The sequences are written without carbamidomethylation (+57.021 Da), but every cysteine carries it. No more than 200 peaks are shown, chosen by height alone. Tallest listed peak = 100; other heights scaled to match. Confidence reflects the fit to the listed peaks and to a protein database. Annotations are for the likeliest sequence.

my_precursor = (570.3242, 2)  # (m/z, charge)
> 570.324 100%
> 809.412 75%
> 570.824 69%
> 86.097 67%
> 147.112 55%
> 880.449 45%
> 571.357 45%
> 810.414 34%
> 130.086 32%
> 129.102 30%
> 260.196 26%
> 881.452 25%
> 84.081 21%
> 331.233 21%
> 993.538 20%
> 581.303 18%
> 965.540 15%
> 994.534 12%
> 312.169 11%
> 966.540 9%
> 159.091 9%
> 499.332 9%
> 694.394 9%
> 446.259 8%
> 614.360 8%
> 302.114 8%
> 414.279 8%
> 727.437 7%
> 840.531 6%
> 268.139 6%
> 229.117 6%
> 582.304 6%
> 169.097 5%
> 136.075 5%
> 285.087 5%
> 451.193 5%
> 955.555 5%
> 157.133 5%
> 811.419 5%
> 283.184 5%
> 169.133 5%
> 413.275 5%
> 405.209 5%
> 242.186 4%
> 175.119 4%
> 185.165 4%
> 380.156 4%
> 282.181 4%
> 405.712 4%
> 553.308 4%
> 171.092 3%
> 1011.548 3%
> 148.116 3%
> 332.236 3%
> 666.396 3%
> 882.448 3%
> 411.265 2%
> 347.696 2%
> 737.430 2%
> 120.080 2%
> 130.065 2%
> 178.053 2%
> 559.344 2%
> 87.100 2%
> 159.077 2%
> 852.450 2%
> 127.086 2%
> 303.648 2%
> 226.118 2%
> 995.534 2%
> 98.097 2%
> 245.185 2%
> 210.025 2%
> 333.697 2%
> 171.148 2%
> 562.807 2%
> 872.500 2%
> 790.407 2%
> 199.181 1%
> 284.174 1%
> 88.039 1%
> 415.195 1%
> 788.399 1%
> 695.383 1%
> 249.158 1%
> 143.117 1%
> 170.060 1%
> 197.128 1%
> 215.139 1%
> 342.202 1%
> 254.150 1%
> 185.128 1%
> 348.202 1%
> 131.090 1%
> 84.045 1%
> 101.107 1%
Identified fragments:
- y1, 147.112
- y2, 260.196
- y3, 331.233
- y4, 446.259
- y5, 559.344
- y8, 872.500
- b2, 268.139
- b5, 581.303
- b6 2+, 347.696
- b7, 809.412
- b7 2+, 405.209
- b8, 880.449
- b9, 993.538
- y1-H2O, 129.102
- y1-NH3, 130.086
- y2-H2O, 242.186
- b3-NH3, 380.156
- b4-NH3, 451.193
- a1, 84.045
- a5, 553.308
- a8, 852.450
- a9, 965.540
- parent 2+, 570.324
- internal-AL-CO, 157.133
- internal-AL, 185.128
- internal-ID, 229.117
- internal-LID, 342.202
- imm(K-NH3), 84.081
- imm(L/I), 86.097
- imm(D), 88.039
- imm(K), 101.107
- imm(L/I) M+1, 87.100
- y1-NH3 M+1, 131.090
- y1 M+1, 148.116
- y3 M+1, 332.236
- b7 2+ M+1, 405.712
- parent 2+ M+1, 570.824
- b5 M+1, 582.304
- b7 M+1, 810.414
- b7 M+2, 811.419
- b8 M+1, 881.452
- b8 M+2, 882.448
- a9 M+1, 966.540
- b9 M+1, 994.534
Ranked matches:
1) [Gln->pyro-Glu]-QREALIDALK [0.99]
Formula: C50H86N14O16; Calculated mass: 1138.6346 Da; Error: -0.7 ppm; Explained intensity: 77%; Protein: Integration host factor (RAM_43155, A0A9R0UDS7); Observed mass: 1138.634 Da; Order taken from the database: Q1-R2, E3-L5
Likely also present: WDIIDVRPK (2+), giving b2 302.114, b3 415.195, y4 499.332, y5 614.360, y7 840.531, y8 955.555, b8 995.534

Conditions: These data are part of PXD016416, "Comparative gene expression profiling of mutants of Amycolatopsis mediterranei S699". Species: Amycolatopsis mediterranei S699. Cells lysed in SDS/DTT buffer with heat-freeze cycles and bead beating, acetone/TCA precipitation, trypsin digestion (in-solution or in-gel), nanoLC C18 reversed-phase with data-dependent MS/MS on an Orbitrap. Experimental condition: material: cells. Proteins were subjected to digestion with trypsin. Run on Q Exactive.